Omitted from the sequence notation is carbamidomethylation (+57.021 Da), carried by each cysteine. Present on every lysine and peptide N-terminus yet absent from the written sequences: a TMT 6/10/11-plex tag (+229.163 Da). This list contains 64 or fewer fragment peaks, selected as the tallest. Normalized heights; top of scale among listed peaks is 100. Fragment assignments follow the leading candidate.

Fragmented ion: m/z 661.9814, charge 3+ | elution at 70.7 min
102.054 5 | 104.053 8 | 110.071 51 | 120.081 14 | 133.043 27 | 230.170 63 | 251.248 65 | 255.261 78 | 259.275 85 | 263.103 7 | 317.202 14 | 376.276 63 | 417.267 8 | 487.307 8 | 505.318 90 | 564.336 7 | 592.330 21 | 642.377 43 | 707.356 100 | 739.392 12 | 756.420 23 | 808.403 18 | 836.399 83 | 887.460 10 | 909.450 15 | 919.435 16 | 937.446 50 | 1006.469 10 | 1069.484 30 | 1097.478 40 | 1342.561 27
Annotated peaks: [(376.276, "y(1) +K"), (505.318, "y(2) +E"), (642.377, "y(3) +H"), (756.420, "y(4) +N"), (887.460, "y(5) +M"), (317.202, "b(1) +S"), (592.330, "b(3) +QF"), (707.356, "b(4) +D"), (836.399, "b(5) +E"), (937.446, "b(6) +T"), (1097.478, "b(7) +C"), (1342.561, "b(9) +MN"), (487.307, "y(2)-H2O"), (739.392, "y(4)-NH3"), (919.435, "b(6)-H2O"), (417.267, "a(2)"), (564.336, "a(3)"), (808.403, "a(5)"), (909.450, "a(6)"), (1069.484, "a(7)"), (263.103, "internal FD"), (102.054, "imm E"), (104.053, "imm M"), (110.071, "imm H"), (120.081, "imm F"), (133.043, "imm C(cam)"), (230.170, "whole tag")]
Rank 1: SQFDETCMNHEK [secure]
PTMs: only the fixed ones; Molecular formula: C77[13C]8H132N20[15N]2O28S2; Theoretical neutral mass: 1982.9232 Da; Precursor error: -0.4 ppm; Protein: Rootletin (MGAL_10B030738, A0A8B6DTX0); Taxon: Mytilus galloprovincialis; Observed mass: 1982.922 Da

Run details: Sample species: Mytilus galloprovincialis. Experimental condition: run type: fraction series; material: gills; mixed conditions: control, solvent control (acetone) and TDCPP 10 µg/L at 7 and 28 days; extract: high pH reversed-phase peptide fraction; fraction: fraction 5. Digest: trypsin. Spectrometer: LTQ Orbitrap Elite.